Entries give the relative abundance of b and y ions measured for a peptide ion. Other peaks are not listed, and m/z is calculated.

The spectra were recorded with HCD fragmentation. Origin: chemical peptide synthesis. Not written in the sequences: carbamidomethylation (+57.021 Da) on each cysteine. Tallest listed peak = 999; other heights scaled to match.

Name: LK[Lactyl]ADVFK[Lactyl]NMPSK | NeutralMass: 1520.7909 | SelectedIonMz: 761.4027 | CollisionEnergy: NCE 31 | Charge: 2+
No.	m/z	intensidade	atribuição
1	147.113	462	y1
2	234.145	140	y2
3	314.207	999	b2
4	331.198	822	y3
5	385.245	367	b3
6	462.236	364	y7^2
7	462.238	364	y4
8	500.271	152	b4
9	511.771	15	y8^2
10	576.281	270	y5
11	596.308	5	b9^2
12	599.340	99	b5
13	688.350	70	b11^2
14	704.861	74	y11^2
15	746.408	79	b6
16	776.397	372	y6
17	923.466	408	y7
18	1022.534	152	y8
19	1137.561	424	y9
20	1191.608	55	b9
21	1208.598	955	y10
//

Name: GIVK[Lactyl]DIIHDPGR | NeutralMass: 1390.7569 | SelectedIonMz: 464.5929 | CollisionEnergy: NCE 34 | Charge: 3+
No.	m/z	intensidade	atribuição
1	171.113	183	b2
2	175.119	98	y1
3	232.140	10	y2
4	270.181	7	b3
5	291.143	111	y5^2
6	329.193	999	y3
7	347.685	29	y6^2
8	404.227	13	y7^2
9	444.220	72	y4
10	461.741	40	y8^2
11	561.799	99	y9^2
12	581.279	197	y5
13	611.333	38	y10^2
14	694.363	126	y6
15	807.447	60	y7
16	922.474	166	y8
17	1122.590	22	y9
//

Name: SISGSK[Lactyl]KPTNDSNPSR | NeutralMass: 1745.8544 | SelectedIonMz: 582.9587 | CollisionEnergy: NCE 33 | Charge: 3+
No.	m/z	intensidade	atribuição
1	175.119	85	y1
2	201.123	265	b2
3	288.155	99	b3
4	359.204	88	y3
5	432.209	112	b5
6	473.247	75	y4
7	558.276	113	y10^2
8	560.279	158	y5
9	594.299	211	b11^2
10	675.306	118	y6
11	730.360	178	y13^2
12	773.876	759	y14^2
13	987.449	999	y9
14	1115.544	98	y10
//